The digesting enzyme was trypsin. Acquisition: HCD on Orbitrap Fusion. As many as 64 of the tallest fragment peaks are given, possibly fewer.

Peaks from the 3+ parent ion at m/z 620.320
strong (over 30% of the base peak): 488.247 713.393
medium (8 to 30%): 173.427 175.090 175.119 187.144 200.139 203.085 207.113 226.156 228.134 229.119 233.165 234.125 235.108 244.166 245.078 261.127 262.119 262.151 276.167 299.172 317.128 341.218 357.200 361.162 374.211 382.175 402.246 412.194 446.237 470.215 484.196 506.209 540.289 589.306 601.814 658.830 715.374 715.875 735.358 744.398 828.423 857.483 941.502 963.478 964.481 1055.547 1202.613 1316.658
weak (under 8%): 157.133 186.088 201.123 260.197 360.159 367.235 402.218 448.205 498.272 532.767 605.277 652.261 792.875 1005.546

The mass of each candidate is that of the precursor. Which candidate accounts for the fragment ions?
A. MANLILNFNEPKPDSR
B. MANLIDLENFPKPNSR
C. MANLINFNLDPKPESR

Candidate C.

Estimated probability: 0.99
Assigned peaks:
| m/z | ion |
|---|---|
| 175.119 | y1 |
| 262.151 | y2 |
| 488.247 | y4 |
| 713.393 | y6 |
| 357.200 | y6^2 |
| 828.423 | y7 |
| 941.502 | y8 |
| 1055.547 | y9 |
| 1202.613 | y10 |
| 601.814 | y10^2 |
| 1316.658 | y11 |
| 658.830 | y11^2 |
| 715.374 | y12^2 |
| 203.085 | b2 |
| 317.128 | b3 |
| 175.090 | a2 |
| 299.172 | internal-ANL |
| 341.218 | internal-NLI |
| 715.875 | y12^2 13C |